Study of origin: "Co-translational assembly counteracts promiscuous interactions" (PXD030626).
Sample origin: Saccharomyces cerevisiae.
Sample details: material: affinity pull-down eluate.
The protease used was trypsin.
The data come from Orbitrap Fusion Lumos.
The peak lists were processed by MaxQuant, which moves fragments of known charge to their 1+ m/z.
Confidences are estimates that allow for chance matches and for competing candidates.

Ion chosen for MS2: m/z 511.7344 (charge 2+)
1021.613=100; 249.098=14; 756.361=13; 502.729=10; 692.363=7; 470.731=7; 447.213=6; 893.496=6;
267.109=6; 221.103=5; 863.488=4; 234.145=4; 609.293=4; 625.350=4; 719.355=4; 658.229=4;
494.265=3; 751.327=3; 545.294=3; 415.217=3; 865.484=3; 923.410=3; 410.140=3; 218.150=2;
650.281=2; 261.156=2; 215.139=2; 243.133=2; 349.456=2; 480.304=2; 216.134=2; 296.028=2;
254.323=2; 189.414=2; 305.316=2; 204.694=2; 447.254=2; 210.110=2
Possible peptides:
#1 EHFDM(+15.99)LSK (99%)
PTMs: oxidation on M5
Formula: C44H67N11O15S
Precursor mass error: +0.4 ppm
Cleavages seen: 5 of 7
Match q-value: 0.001
Source protein: Isoleucine--tRNA ligase, cytoplasmic (ILS1, P09436)
Residues: 1029-1036
Taxon: Saccharomyces cerevisiae
Measured neutral mass: 1021.454 Da
Peak labels: y(2)-H2O 216.134 | y(2) 234.145 | b(2)-H2O 249.098 | b(2) 267.109 | int. FDM(+15.99) 410.140 | y(7)-CH4SO++ 415.217 | y(7)++ 447.213 | y(4) 494.265 | precursor-H2O++ 502.729 | y(5)-CH4SO 545.294 | y(5) 609.293 | b(5)-H2O 658.229 | y(6)-CH4SO 692.363 | y(6) 756.361